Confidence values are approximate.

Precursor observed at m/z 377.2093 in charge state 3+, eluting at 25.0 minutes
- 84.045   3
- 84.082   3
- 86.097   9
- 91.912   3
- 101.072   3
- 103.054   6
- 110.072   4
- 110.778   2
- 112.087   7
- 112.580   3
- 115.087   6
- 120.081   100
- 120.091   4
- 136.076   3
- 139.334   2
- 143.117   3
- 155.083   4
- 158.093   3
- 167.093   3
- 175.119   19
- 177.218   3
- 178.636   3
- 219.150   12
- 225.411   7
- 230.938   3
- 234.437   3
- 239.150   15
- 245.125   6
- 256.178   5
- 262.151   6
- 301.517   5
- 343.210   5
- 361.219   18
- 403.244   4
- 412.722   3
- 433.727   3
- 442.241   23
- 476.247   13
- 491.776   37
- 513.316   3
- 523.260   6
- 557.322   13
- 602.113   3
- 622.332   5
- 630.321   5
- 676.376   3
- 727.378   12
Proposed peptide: FVRPGPDVSR, probability 0.99
Modifications: none | Precursor mass error: +1.8 ppm | Matched intensity: 72% | Bond coverage: 9 of 9 | Precursor neutral mass: 1128.606 Da | Order not shown by the fragments: none
Explained peaks: imm. F = 120.081, y9++ = 491.776, y8++ = 442.241, y1 = 175.119, y3 = 361.219, y4 = 476.247, b5 = 557.322, y7 = 727.378, a2 = 219.150, imm. R-NH3 = 112.087, y2-NH3 = 245.125, y2 = 262.151, y6 = 630.321, int VR = 256.178, y3-H2O = 343.210, int PG = 155.083, b3 = 403.244, y8-NH3++ = 433.727, y1-NH3 = 158.093

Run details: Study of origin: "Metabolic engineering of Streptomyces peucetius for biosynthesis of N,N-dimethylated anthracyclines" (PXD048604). The sample derives from Streptomyces peucetius subsp. caesius. Digestion of the proteins employed trypsin. Fragmentation: HCD; instrument: Q Exactive HF.